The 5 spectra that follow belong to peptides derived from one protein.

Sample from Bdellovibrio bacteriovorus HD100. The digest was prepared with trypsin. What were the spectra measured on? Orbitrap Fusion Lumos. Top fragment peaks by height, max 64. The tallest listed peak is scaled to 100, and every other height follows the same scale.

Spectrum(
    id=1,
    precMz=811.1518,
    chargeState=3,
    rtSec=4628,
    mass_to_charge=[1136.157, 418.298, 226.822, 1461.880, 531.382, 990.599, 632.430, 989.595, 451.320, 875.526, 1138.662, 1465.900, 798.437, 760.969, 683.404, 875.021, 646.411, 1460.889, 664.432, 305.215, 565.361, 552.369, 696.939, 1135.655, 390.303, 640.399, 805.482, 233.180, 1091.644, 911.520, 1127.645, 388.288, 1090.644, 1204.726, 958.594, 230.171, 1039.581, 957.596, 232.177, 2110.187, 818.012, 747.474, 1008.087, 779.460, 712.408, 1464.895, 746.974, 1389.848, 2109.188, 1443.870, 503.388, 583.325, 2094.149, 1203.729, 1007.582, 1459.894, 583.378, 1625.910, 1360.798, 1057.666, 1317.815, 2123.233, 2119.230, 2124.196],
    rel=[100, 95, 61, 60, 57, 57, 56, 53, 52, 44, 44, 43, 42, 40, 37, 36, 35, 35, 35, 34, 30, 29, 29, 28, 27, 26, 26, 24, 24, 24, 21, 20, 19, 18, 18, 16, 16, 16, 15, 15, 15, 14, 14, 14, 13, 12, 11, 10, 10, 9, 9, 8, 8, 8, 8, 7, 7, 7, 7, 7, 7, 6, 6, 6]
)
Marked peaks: 451.320: y1 +K[+304.2071] | 552.369: y2 +T | 683.404: y3 +M | 798.437: y4 +D | 911.520: y5 +L | 1039.581: y6 +Q | 1007.582: y12++ | 418.298: b1 +[+304.2071]-L | 531.382: b2 +L | 646.411: b3 +D | 583.378: b5++ +K[+304.2071]S | 640.399: b6++ +N | 696.939: b7++ +L | 760.969: b8++ +Q | 875.021: b10++ +LD | 390.303: a1 | 503.388: a2 | 805.482: parent-NH3+++ | 747.474: int K[+304.2071]SNL | 305.215: tag ion | 875.526: b10++ M+1 | 1008.087: y12++ M+1
Match: [+304.2071]-LLDK[+304.2071]SNLQLDMTK[+304.2071] 99%
Further peaks fit a co-eluting peptide: [+304.2071]-LLTPIDVNK[+304.2071]/2 at m/z 811.01, with 565.361: y2 | 632.430: b3 | 664.432: y3 | 779.460: y4 | 957.596: b6 | 989.595: y6 | 1090.644: y7 | 1203.729: y8

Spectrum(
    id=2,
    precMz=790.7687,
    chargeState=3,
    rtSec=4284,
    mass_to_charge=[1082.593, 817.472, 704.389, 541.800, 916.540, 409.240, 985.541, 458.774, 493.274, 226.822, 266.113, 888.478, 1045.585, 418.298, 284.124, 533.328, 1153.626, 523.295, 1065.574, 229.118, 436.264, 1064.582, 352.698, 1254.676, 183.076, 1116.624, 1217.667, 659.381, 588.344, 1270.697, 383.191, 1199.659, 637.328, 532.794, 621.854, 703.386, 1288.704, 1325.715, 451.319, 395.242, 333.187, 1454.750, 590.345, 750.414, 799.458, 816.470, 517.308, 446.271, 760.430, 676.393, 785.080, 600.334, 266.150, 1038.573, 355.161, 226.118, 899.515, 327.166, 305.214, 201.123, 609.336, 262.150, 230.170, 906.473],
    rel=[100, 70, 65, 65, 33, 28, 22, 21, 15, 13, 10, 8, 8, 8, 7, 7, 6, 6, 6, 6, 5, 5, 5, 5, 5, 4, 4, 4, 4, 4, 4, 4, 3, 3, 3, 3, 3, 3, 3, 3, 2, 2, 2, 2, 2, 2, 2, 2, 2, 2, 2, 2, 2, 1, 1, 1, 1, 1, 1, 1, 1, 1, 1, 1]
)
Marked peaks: 262.150: y2 +SR | 333.187: y3 +A | 446.271: y4 +I | 517.308: y5 +A | 588.344: y6 +A | 659.381: y7 +A | 760.430: y8 +T | 985.541: y11 +PAG | 493.274: y11++ | 1082.593: y12 +P | 541.800: y12++ | 1153.626: y13 +A | 1254.676: y14 +T | 1325.715: y15 +A | 1454.750: y16 +E | 418.298: b1 +[+304.2071]-I | 533.328: b2 +D | 590.345: b3 +G | 704.389: b4 +N | 817.472: b5 +L | 916.540: b6 +V | 1045.585: b7 +E | 1116.624: b8 +A | 1217.667: b9 +T | 1288.704: b10 +A | 1064.582: y12-H2O | 1065.574: y12-NH3 | 532.794: y12-H2O++ | 799.458: b5-H2O | 899.515: b6-NH3 | 1199.659: b9-H2O | 1270.697: b10-H2O | 676.393: a4 | 201.123: int VE-CO | 226.118: int PAG | 229.118: int VE | 266.150: int APP | 327.166: int PAGT | 305.214: tag ion
Match: [+304.2071]-IDGNLVEATAPPAGTAAAIASR 99%

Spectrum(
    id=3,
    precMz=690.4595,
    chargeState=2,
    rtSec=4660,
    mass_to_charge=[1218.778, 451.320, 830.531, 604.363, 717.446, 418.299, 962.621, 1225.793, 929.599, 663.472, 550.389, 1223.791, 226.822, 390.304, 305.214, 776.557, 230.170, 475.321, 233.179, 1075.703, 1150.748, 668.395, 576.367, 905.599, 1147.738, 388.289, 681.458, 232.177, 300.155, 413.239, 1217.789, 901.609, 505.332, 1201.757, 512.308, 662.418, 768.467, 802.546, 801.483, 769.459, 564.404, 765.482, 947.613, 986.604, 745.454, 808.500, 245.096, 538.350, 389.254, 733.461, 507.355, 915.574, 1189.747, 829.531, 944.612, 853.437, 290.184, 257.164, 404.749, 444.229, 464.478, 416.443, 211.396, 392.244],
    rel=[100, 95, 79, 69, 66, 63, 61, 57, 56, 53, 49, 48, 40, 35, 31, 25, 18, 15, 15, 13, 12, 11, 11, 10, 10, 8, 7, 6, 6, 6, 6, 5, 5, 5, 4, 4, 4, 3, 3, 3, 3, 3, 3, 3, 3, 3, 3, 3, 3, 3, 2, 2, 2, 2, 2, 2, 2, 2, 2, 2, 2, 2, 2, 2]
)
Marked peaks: 451.320: y1 +K[+304.2071] | 550.389: y2 +V | 663.472: y3 +L | 776.557: y4 +I | 905.599: y5 +E | 962.621: y6 +G | 418.299: b1 +[+304.2071]-I | 475.321: b2 +G | 604.363: b3 +E | 717.446: b4 +I | 830.531: b5 +L | 929.599: b6 +V | 944.612: y6-H2O | 390.304: a1 | 576.367: a3 | 901.609: a6 | 681.458: parent-H2O++ | 300.155: int GEI | 413.239: int GEIL | 305.214: tag ion
Match: [+304.2071]-IGEILVK[+304.2071] 99%

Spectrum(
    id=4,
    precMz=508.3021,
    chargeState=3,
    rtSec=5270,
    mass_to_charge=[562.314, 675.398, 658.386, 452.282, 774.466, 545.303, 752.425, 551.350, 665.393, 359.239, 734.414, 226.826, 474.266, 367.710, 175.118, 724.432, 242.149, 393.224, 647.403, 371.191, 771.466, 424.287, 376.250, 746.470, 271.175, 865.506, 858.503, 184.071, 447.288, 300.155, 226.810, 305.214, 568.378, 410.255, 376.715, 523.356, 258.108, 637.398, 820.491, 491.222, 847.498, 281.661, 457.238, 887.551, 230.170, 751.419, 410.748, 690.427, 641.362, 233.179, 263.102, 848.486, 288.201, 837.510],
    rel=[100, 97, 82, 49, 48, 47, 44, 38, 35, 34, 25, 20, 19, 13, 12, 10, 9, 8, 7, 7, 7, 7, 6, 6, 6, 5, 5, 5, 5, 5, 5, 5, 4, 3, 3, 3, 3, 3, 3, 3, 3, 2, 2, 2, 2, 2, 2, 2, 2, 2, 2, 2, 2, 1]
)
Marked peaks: 175.118: y1 +R | 288.201: y2 +I | 359.239: y3 +A | 474.266: y4 +D | 545.303: y5 +A | 658.386: y6 +L | 771.466: y7 +I | 858.503: y8 +S | 452.282: b1 +[+304.2071]-F | 551.350: b2 +V | 665.393: b3 +N | 752.425: b4 +S | 865.506: b5 +I | 271.175: y2-NH3 | 457.238: y4-NH3 | 641.362: y6-NH3 | 734.414: b4-H2O | 847.498: b5-H2O | 848.486: b5-NH3 | 424.287: a1 | 523.356: a2 | 637.398: a3 | 724.432: a4 | 837.510: a5 | 258.108: int ADA | 300.155: int LAD | 371.191: int LADA | 305.214: tag ion
Match: [+304.2071]-FVNSILADAIR 99%

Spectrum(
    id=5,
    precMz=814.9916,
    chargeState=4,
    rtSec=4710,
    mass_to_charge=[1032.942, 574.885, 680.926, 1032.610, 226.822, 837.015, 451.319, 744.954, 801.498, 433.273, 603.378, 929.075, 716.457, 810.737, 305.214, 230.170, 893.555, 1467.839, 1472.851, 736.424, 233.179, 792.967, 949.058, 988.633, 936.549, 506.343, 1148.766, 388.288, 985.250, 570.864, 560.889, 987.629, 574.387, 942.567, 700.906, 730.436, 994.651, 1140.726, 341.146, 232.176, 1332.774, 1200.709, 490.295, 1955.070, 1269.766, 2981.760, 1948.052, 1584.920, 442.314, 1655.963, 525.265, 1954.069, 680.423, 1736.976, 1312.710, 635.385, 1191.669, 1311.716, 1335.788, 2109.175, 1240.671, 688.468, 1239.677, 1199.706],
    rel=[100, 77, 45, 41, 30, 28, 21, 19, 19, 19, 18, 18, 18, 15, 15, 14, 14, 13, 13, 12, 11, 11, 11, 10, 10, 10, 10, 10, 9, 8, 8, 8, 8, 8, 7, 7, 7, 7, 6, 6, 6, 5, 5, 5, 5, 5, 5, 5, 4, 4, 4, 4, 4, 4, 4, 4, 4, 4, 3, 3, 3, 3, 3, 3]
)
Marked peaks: 451.319: y1 +K[+304.2071] | 442.314: y2++ +K[+304.2071] | 506.343: y3++ +Q | 1140.726: y4 +E | 570.864: y4++ | 1269.766: y5 +E | 635.385: y5++ | 700.906: y6++ +M | 736.424: y7++ +A | 1584.920: y8 +L | 792.967: y8++ | 1655.963: y9 +A | 949.058: y11++ +QL | 2109.175: y13 +PD | 433.273: b1 +[+304.2071]-Q | 490.295: b2 +G | 603.378: b3 +L | 716.457: b4 +L | 1148.766: b5 +K[+304.2071] | 574.885: b5++ | 680.926: b7++ +PD | 744.954: b8++ +Q | 801.498: b9++ +L | 837.015: b10++ +A | 893.555: b11++ +L | 929.075: b12++ +A | 994.651: y3-NH3 | 688.468: a4 | 810.737: parent-NH3++++ | 341.146: int PDQ | 525.265: int PDQLA | 305.214: tag ion
Match: [+304.2071]-QGLLK[+304.2071]PDQLALAMEEQK[+304.2071]K[+304.2071] 99%

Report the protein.
Type IV pilus biogenesis protein PilB (pilB, Q6MMW4).

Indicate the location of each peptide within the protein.
IGEILVK (6-12), QGLLKPDQLALAMEEQKK (13-30), FVNSILADAIR (185-195), IDGNLVEATAPPAGTAAAIASR (216-237), LLDKSNLQLDMTK (285-297).

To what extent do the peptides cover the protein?
Sequence coverage is 13% (71 of 566 residues).